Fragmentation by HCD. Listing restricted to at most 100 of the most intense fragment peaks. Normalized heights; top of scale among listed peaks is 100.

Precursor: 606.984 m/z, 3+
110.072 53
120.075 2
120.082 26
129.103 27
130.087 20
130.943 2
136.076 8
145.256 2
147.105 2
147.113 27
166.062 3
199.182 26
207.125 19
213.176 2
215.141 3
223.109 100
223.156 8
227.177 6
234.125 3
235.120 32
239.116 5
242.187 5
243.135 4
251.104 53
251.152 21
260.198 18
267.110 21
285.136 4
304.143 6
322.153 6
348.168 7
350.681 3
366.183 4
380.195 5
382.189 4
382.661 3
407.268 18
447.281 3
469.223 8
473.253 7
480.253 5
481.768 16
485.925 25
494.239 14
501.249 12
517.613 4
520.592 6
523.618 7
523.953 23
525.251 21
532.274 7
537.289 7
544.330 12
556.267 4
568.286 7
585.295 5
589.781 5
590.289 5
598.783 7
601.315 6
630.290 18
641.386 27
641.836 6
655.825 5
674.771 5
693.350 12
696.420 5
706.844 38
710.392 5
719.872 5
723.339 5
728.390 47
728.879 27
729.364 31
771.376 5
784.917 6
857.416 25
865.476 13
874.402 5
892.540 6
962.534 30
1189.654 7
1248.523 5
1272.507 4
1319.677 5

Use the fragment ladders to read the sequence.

Precursor m/z 606.984 at 3+ works out to 1817.930 Da neutral mass.

y ladder, starting at 19.018 for water plus a proton, read from the C-terminus:
y1 147.113: +128.095 = K
y2 260.198: +113.085 = L/I
y3 407.268: +147.070 = F
y4 544.330: +137.062 = H
y5 641.386: +97.056 = P
y7 865.476: +224.090 = tentatively H + S, order unknown
y8 962.534: +97.058 = P
y10 1189.654: +227.120 = tentatively A + R, or L/I + N, or Q + V, order unknown
Step from the final y ion to the whole peptide (MH+): 629.28 = a stretch of undetermined residues

For the b series, read from the N-terminus and start from a proton (1.007):
b2 251.104: +250.097 = tentatively S + Y, order unknown
b4 501.249: +250.145 = tentatively H + L/I, order unknown
b5 630.290: +129.041 = E
b6 729.364: +99.074 = V
b7 857.416: +128.052 = Q

Combined: [250.097][250.145]EVQP[224.090]PHFLK. These steps give only the mass of each gap. I and L are not distinguished.

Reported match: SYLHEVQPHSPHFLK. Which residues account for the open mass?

SY weighs 250.095, for the gap of 250.097.
LH weighs 250.143, for the gap of 250.145.
HS weighs 224.091, for the gap of 224.090.
Whole peptide: calculated 1817.921 Da, measured 1817.930.

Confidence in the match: 99%
Fragment assignments:
imm. H: 110.072
imm. F: 120.082
y1-H2O: 129.103
y1-NH3: 130.087
imm. Y: 136.076
y1: 147.113
internal PH-CO: 207.125
a2: 223.109
internal LH-CO: 223.156
internal PH: 235.120
internal HE-CO: 239.116
y2-H2O: 242.187
b2: 251.104
internal LH: 251.152
y2: 260.198
internal HE: 267.110
internal HF: 285.136
internal PHS-H2O: 304.143
internal PHS: 322.153
internal LHE: 380.195
internal PHF: 382.189
y3: 407.268
b8-NH3^2: 469.223
y8-NH3^2: 473.253
y8^2: 481.768
y12^3: 485.925
internal HEVQ: 494.239
b4: 501.249
y13^3: 523.618
y9-NH3^2: 537.289
y4: 544.330
internal PHSPH: 556.267
b10^2: 589.781
prec-NH3^3: 601.315
b5: 630.290
y5: 641.386
b12^2: 706.844
y6-H2O: 710.392
y12-NH3^2: 719.872
y12^2: 728.390
b6: 729.364
b13-H2O^2: 771.376
y13^2: 784.917
b7: 857.416
y7: 865.476
y8: 962.534
y10: 1189.654